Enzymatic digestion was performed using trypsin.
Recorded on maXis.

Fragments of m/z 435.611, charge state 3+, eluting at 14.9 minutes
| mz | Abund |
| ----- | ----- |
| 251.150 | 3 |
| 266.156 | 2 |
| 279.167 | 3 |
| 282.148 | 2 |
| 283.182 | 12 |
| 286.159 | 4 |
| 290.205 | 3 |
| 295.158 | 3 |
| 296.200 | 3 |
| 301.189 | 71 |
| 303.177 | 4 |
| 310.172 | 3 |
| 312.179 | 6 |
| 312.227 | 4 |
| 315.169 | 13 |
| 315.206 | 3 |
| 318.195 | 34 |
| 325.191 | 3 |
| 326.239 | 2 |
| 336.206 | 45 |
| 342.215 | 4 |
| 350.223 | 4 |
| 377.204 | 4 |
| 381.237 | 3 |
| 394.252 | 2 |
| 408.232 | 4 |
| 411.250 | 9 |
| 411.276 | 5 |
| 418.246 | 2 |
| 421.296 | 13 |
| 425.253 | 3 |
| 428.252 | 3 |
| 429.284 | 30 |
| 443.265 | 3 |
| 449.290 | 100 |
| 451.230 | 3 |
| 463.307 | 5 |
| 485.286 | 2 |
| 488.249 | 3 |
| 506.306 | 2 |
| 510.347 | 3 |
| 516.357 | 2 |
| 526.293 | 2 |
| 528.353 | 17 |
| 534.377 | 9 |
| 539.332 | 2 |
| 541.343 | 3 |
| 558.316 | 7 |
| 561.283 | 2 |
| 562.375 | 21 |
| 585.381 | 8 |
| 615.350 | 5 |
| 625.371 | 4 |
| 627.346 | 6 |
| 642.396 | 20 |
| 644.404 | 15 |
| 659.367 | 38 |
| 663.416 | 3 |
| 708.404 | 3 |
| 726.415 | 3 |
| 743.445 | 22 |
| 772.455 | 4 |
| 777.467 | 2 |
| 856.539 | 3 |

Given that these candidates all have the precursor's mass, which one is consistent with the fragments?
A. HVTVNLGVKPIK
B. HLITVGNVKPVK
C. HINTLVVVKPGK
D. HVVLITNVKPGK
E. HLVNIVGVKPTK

D - HVVLITNVKPGK.

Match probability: 99%
Fragment ions: 449.290 b4 | 301.189 y3 | 336.206 b3 | 318.195 b3-H2O | 429.284 y4 | 743.445 y7 | 562.375 b5 | 642.396 y6 | 528.353 y5 | 315.169 internal-TNV | 421.296 a4 | 534.377 a5 | 411.276 y4-H2O | 342.215 internal-NVK | 625.371 y6-NH3 | 443.265 internal-TNVK | 856.539 y8 | 726.415 y7-NH3 | 663.416 b6 | 428.252 internal-ITNV | 777.467 b7